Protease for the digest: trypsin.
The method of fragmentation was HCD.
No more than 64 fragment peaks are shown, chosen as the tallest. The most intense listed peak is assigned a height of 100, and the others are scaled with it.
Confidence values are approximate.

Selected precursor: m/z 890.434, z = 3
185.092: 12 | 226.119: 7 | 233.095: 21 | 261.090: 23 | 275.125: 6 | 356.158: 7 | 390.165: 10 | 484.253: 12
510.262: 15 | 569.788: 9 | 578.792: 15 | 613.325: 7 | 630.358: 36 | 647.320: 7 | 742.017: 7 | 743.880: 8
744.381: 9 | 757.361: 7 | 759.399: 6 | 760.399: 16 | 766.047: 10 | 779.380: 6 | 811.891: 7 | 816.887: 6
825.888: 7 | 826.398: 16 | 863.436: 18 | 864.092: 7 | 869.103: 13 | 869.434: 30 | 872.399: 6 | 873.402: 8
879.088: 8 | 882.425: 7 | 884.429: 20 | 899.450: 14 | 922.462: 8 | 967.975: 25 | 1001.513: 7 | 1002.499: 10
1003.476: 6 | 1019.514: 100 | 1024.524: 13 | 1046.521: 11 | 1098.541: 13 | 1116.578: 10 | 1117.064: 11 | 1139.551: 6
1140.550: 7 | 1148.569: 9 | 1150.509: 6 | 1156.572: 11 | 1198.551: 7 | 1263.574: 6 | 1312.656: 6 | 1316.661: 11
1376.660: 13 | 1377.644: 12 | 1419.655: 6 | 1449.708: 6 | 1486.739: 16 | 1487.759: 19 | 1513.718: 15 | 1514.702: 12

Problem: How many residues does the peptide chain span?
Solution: Residue count: 22.

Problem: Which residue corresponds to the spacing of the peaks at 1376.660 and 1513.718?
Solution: Gap: 137.058 | Match: histidine (H) | Residue mass: 137.059

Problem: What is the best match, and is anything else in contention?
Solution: EMITM(+15.99)LHYDLLHHPYEPSGNKK (95%)

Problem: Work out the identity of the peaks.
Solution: 630.358 = y6+, 759.399 = y7+, 922.462 = y8+, 1019.514 = y9+, 510.262 = y9++, 1156.572 = y10+, 578.792 = y10++, 647.320 = y11++, 760.399 = y13++, 899.450 = y15++, 967.975 = y16++, 1024.524 = y17++, 1148.569 = y19++, 766.047 = y19+++, 261.090 = b2+, 872.399 = b7+, 1263.574 = b10+, 1376.660 = b11+, 1513.718 = b12+, 757.361 = b12++, 825.888 = b13++, 613.325 = y6-NH3+, 1001.513 = y9-H2O+, 1139.551 = y10-NH3+, 569.788 = y10-H2O++, 1312.656 = b11-CH4SO+, 816.887 = b13-H2O++, 233.095 = a2+, 869.103 = precursor-CH4SO+++, 884.429 = precursor-H2O+++, 185.092 = internal PS, 275.125 = internal HH, 356.158 = internal PSGN, 390.165 = internal PYE, 484.253 = internal PSGNK, 869.434 = precursor-CH4SO+++ 13C, 1140.550 = y10-NH3+ 13C